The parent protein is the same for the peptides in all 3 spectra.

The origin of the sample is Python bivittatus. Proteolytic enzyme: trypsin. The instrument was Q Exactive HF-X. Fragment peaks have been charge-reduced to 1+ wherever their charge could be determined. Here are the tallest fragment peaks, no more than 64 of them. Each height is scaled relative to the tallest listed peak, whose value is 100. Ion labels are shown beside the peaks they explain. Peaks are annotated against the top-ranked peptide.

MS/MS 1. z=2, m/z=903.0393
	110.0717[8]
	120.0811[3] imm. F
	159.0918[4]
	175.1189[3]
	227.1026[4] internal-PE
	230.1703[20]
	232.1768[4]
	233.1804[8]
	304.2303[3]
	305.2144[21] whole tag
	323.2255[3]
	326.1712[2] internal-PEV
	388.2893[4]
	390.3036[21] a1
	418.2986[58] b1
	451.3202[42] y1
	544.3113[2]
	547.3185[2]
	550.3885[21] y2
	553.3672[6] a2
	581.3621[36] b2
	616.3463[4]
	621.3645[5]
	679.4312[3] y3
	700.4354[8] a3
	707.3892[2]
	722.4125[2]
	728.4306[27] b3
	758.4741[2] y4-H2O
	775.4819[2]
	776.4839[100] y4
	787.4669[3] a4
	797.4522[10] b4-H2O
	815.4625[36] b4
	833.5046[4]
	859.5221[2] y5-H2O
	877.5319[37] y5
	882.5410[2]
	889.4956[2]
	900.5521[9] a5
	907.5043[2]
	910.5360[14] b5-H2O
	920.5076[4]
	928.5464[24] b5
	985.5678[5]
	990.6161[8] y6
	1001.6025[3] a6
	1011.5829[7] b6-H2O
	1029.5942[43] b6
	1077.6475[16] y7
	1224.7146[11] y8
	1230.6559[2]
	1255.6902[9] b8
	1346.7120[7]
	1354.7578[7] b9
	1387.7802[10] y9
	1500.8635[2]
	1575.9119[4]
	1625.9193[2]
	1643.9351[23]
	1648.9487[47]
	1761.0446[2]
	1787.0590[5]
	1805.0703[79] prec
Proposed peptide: [+304.2071]-LYFSITPEVK[+304.2071] (very strong)

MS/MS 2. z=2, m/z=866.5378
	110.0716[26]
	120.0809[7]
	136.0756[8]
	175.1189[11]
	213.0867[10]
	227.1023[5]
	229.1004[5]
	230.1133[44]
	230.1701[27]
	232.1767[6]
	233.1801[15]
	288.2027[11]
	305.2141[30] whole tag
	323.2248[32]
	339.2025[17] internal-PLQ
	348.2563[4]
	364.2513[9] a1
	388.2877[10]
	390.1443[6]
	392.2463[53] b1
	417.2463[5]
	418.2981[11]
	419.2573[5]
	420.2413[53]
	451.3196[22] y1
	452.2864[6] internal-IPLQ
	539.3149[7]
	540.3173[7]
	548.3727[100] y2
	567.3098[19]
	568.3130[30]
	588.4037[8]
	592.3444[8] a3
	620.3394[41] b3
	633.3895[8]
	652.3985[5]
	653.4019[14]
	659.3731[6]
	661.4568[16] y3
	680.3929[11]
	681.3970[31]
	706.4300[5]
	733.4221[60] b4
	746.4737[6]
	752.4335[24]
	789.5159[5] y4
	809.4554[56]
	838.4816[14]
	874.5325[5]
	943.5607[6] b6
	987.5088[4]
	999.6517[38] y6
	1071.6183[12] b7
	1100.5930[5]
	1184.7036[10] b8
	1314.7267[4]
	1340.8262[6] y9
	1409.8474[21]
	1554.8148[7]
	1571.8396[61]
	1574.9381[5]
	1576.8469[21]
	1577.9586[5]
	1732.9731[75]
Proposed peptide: [+304.2071]-SPMIPLQLPK[+304.2071] (very strong)

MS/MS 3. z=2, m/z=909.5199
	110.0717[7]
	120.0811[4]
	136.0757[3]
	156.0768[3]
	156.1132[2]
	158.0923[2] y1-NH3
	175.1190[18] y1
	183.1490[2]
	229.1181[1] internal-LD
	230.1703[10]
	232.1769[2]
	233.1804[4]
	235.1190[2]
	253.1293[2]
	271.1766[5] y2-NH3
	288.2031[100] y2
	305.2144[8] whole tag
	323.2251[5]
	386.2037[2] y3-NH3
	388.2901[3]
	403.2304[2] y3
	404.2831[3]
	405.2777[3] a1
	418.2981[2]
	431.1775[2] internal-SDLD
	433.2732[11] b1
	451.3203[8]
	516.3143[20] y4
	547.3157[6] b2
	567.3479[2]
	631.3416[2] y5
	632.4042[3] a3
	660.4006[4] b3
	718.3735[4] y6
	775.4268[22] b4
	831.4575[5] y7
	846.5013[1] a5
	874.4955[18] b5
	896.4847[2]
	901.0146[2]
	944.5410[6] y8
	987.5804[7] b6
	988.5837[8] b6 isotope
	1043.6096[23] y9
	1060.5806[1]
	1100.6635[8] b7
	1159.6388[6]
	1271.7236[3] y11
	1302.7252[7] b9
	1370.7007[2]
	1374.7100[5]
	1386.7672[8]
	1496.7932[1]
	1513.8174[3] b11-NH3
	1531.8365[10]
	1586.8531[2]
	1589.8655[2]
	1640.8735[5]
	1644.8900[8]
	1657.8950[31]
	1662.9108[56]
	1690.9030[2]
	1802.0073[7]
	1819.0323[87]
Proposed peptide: [+304.2071]-QNLDVLISDLDIR (very strong)

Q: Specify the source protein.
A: Carnitine O-acetyltransferase-like (LOC103061174, A0A9F2RDR9).

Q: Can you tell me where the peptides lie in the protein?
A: SPMIPLQLPK (4-13), LYFSITPEVK (15-24), QNLDVLISDLDIR (32-44).

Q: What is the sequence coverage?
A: covered=33; length=152 residues; coverage=22%